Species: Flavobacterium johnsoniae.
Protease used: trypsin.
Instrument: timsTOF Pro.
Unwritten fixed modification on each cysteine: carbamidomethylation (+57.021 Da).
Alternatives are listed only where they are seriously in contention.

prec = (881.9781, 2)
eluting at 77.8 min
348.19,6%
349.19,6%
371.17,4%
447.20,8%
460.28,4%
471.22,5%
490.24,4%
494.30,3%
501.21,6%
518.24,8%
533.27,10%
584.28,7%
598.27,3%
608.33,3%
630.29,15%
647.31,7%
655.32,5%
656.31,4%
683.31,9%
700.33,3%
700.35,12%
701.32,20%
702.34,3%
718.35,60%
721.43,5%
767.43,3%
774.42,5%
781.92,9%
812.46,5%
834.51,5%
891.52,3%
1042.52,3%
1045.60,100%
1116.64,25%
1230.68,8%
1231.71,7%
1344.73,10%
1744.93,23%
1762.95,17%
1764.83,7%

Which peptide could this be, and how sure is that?
#1 SIFANNAPGGIINFISK (confidence 99%)

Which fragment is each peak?
- 494.30: y4
- 608.33: y5
- 721.43: y6
- 834.51: y7
- 891.52: y8
- 1045.60: y10
- 1116.64: y11
- 1230.68: y12
- 1344.73: y13
- 781.92: y15 2+
- 348.19: b3
- 533.27: b5
- 647.31: b6
- 718.35: b7
- 1042.52: b11
- 630.29: b6-NH3
- 700.35: b7-H2O
- 701.32: b7-NH3
- 1762.95: parent
- 371.17: int. ANNA
- 447.20: int. FANN